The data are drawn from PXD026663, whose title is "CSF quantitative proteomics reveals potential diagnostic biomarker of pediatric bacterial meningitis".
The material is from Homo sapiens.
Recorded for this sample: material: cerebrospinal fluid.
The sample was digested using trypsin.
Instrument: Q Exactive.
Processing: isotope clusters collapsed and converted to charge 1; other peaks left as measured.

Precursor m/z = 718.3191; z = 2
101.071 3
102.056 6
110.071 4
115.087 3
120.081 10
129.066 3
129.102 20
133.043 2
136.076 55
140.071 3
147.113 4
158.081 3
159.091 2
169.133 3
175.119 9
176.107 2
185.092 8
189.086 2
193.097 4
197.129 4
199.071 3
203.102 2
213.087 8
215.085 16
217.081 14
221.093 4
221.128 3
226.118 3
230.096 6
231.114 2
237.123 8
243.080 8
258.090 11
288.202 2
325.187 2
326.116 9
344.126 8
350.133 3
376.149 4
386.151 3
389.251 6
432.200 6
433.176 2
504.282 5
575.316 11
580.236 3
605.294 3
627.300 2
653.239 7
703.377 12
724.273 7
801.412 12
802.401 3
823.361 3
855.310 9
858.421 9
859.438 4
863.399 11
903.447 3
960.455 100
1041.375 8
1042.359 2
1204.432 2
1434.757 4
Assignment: C[+57.0215]VTDPC[+57.0215]QADTIR
ID confidence: 99%
Molecular formula: C56H94N18O22S2; Mass error: +0.3 ppm; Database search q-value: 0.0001; Taxon: Homo sapiens; Precursor neutral mass: 1434.624 Da; Order not fixed by the main ion series: C1-D4
Marked peaks: imm. Q = 101.071 | a1+ = 133.043 | y1+ = 175.119 | y2+ = 288.202 | int(PC[+57.0215]Q) = 386.151 | y3+ = 389.251 | y7++ = 432.200 | y4+ = 504.282 | y5+ = 575.316 | y6+ = 703.377 | y7+ = 863.399 | y8+ = 960.455